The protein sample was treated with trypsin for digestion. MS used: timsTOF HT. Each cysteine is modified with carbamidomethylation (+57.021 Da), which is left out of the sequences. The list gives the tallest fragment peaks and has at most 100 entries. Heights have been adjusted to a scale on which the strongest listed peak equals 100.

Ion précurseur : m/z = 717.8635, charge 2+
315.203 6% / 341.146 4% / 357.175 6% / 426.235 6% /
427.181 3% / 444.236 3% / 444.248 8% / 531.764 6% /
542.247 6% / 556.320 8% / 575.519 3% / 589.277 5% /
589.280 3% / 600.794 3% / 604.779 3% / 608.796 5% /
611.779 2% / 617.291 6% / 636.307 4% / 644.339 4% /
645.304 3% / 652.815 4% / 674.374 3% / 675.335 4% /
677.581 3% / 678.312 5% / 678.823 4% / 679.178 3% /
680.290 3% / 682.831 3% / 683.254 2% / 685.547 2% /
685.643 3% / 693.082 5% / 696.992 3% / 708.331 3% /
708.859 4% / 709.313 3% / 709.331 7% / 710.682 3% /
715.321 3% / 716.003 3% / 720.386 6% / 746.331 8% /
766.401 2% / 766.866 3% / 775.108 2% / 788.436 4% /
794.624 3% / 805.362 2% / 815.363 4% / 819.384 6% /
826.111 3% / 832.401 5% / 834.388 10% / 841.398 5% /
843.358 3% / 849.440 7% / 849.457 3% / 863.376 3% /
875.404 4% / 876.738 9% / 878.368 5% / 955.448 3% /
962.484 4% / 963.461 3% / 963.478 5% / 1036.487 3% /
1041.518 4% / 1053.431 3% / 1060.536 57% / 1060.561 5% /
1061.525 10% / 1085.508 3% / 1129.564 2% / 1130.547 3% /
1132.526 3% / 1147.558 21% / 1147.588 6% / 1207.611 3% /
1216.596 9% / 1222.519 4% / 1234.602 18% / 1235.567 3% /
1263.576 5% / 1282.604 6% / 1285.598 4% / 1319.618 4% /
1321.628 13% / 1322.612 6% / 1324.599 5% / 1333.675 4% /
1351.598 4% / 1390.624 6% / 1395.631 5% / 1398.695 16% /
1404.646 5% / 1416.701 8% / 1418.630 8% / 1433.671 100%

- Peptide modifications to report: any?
  Negative.

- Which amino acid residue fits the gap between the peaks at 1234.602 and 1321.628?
  That is a gap of 87.026, so it matches serine (S) (residue mass 87.032).

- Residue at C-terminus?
  The residue is lysine (K).

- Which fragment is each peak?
  y3 (315.203), y4 (444.248), y6 (720.386), y7 (849.440), y8 (963.478), y9 (1060.536), y10 (1147.558), y11 (1234.602), y12 (1321.628), b7 (715.321), y4-H2O (426.235), y7-NH3 (832.401), y10-H2O (1129.564), y10-NH3 (1130.547), y11-H2O (1216.596), y11-H2O(2+) (608.796), y12-NH3(2+) (652.815), b4-H2O (357.175), precursor-H2O(2+) (708.859), internal-PNE (341.146), internal-PNEYI (617.291)

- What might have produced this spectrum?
  ISSSPNEYIEPAK
Reliability: almost certain, 99%